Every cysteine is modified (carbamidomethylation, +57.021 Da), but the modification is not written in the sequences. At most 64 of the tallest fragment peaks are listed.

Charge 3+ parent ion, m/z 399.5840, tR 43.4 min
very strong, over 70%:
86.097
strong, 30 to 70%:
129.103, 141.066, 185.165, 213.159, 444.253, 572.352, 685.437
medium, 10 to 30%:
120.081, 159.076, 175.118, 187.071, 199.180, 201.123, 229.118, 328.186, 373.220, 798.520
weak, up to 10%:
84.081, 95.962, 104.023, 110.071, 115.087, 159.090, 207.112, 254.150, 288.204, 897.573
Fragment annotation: immonium K-NH3 at 84.081 | immonium L/I at 86.097 | a2 at 159.076 | y1 at 175.118 | int. LV-CO at 185.165 | b2 at 187.071 | int. DL-CO at 201.123 | int. LV at 213.159 | int. DL at 229.118 | int. DLV at 328.186 | y3 at 373.220 | y4 at 444.253 | y5 at 572.352 | y6 at 685.437 | y7 at 798.520 | y8 at 897.573
Candidate: ADLVLLKAPTR
Assignment confidence: 99%
Monoisotopic mass: 1195.7289 Da; Order not fixed by the main ion series: A1-D2, P9-T10

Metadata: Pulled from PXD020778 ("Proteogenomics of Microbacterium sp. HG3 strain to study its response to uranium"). This one is from Microbacterium sp. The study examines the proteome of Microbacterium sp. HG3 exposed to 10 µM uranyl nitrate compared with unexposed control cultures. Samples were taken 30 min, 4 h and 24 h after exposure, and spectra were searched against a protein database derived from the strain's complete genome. Cleaved with trypsin. MS used: Q Exactive HF.